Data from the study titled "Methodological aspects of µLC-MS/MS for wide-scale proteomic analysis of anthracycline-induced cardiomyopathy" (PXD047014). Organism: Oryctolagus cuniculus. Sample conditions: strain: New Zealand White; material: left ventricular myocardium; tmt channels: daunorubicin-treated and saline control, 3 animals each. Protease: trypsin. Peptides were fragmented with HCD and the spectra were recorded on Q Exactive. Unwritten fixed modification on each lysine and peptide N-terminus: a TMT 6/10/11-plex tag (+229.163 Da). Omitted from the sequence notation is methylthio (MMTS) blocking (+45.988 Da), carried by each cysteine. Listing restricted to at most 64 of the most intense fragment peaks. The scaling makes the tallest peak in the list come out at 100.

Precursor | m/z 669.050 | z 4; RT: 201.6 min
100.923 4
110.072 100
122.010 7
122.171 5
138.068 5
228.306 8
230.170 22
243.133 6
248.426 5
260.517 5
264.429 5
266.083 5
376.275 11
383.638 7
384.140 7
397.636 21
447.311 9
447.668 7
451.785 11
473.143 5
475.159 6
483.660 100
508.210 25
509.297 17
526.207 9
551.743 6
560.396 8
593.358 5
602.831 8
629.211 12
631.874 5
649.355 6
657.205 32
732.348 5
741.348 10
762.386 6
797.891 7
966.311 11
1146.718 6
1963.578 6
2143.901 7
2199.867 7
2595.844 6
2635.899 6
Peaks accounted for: y1 = 376.275 | y2 = 447.311 | y3 = 560.396 | y6^2 = 451.785 | y7^2 = 509.297 | y11^2 = 741.348 | y12^2 = 797.891 | b2 = 508.210 | b3 = 657.205 | b4^2 = 397.636 | b6 = 966.311 | b6^2 = 483.660 | y11-H2O^2 = 732.348 | a3 = 629.211 | internal-LE = 243.133 | imm(H) = 110.072 | cleaved tag = 230.170
Suggested sequence: ECCHGDLLECADDRADLAK 0.99
Mods: only the fixed ones | Calculated monoisotopic mass: 2672.1601 Da | Backbone bonds with an ion: 11 of 18 | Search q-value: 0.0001 | Measured neutral mass: 2672.171 Da | Order taken from the database: E1-C2, G5-D6, E9-D12, R14-D16